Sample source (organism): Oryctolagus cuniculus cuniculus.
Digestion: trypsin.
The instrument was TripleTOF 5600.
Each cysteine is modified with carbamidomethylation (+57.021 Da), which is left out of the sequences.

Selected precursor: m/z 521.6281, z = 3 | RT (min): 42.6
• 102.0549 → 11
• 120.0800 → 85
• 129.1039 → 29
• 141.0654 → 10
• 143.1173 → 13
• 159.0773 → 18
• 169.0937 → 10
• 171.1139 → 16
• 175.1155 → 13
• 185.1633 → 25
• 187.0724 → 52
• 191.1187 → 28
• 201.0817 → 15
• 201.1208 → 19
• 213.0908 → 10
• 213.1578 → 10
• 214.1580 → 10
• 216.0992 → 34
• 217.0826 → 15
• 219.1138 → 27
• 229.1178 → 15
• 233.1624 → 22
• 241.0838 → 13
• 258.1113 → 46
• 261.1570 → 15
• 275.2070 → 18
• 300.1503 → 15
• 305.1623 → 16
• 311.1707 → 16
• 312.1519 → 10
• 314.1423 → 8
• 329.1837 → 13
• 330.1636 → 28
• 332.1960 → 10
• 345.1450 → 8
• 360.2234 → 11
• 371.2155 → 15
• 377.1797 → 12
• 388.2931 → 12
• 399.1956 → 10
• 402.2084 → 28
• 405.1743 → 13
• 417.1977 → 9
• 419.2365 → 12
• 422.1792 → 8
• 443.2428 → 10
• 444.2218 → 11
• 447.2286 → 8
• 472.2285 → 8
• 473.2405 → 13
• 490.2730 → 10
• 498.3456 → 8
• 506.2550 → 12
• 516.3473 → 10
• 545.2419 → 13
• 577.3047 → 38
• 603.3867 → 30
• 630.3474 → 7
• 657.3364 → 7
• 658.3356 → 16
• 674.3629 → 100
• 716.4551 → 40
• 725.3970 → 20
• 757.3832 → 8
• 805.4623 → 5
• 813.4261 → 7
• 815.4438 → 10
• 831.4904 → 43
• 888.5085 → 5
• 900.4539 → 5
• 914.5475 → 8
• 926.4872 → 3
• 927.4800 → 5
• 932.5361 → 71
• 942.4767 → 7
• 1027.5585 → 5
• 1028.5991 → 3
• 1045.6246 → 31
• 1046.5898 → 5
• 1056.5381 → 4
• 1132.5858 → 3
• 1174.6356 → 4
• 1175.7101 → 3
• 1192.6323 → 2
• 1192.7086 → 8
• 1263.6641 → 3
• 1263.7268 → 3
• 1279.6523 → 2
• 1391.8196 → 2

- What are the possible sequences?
  IGEAFLTDLSQLKK (0.99)

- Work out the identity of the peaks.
  imm. F: 120.0800
y8: 932.5361
y7: 831.4904
y6: 716.4551
y9: 1045.6246
y5: 603.3867
internal-LTD: 330.1636
y13²⁺: 725.3970
y2: 275.2070
b2: 171.1139
internal-LSQ-H2O: 311.1707
b3: 300.1503
internal-LSQ: 329.1837
internal-GEAF: 405.1743
a2: 143.1173
y3: 388.2931
imm. E: 102.0549
y4: 516.3473
internal-LTD-H2O: 312.1519
internal-AFL: 332.1960
internal-TDLS: 417.1977
y10: 1192.7086
b9-H2O: 942.4767
y9-NH3: 1028.5991
y11: 1263.7268